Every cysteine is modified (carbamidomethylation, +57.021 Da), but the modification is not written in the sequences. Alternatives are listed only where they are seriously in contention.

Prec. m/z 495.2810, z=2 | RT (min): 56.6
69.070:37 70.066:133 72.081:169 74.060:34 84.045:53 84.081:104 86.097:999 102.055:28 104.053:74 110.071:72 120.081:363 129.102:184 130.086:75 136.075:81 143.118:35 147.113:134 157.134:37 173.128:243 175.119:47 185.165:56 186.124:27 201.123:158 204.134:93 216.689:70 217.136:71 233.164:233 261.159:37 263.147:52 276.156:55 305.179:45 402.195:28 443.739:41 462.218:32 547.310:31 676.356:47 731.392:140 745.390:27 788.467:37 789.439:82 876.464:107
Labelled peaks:
| m/z | ion |
|---|---|
| 147.11 | y1 +K |
| 305.18 | y3 +AS |
| 547.31 | y5 +EI |
| 676.36 | y6 +E |
| 789.44 | y7 +L |
| 876.46 | y8 +S |
| 201.12 | b2 +IS |
| 129.10 | y1-H2O |
| 130.09 | y1-NH3 |
| 173.13 | a2 |
| 84.05 | imm. E-H2O |
| 84.08 | imm. K-NH3 |
| 86.10 | imm. L/I |
| 102.06 | imm. E |
Putative peptide: ISLEEIASK (prob. 99%)
Formula: C43H76N10O16
Monoisotopic mass: 988.5441 Da
Error: +3.4 ppm
Share of listed intensity explained: 52%
Backbone bonds with an ion: 6 of 8
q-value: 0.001
Observed mass: 988.547 Da
Residues the ladder does not order: E5-I6, A7-S8

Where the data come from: The protease used was trypsin. Acquisition details: instrument Q Exactive HF-X, fragmentation HCD.